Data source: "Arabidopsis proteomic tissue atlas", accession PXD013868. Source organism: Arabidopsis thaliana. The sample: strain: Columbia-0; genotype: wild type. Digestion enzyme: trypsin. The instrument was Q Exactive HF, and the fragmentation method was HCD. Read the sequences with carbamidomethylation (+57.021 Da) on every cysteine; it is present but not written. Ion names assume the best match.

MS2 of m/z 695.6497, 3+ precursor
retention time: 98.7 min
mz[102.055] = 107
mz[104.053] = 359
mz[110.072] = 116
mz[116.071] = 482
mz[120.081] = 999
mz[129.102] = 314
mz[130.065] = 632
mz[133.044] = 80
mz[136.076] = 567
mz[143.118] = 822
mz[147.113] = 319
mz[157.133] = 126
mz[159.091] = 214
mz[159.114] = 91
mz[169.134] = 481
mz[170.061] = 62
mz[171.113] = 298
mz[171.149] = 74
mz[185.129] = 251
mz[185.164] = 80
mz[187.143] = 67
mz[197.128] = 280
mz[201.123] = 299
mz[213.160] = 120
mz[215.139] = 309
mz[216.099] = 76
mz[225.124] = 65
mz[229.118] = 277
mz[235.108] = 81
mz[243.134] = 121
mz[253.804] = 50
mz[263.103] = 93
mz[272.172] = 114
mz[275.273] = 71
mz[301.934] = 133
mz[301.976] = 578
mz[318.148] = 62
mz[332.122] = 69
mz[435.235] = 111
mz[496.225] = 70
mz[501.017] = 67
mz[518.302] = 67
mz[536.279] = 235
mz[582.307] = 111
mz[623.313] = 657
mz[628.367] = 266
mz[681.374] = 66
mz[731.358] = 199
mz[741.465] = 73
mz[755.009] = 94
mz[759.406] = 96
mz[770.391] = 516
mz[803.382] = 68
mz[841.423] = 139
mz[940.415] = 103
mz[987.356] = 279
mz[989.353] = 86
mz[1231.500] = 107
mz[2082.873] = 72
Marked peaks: 272.172 [y2], 435.235 [y3], 536.279 [y4], 623.313 [y5], 770.391 [y6], 841.423 [y7], 171.113 [b2], 318.148 [b3], 143.118 [a2], 235.108 [FS internal], 102.055 [E immonium], 104.053 [M immonium], 110.072 [H immonium], 120.081 [F immonium], 133.044 [C(cam) immonium], 136.076 [Y immonium], 159.091 [W immonium]
Match: GLM(ox)GAVHSWCEAFSTYPR (90%)
Modified residues: oxidation on M3 | Molecular formula: C92H133N25O27S2 | Theoretical neutral mass: 2083.9244 Da | Bond coverage: 8 of 17 | Neutral mass: 2083.927 Da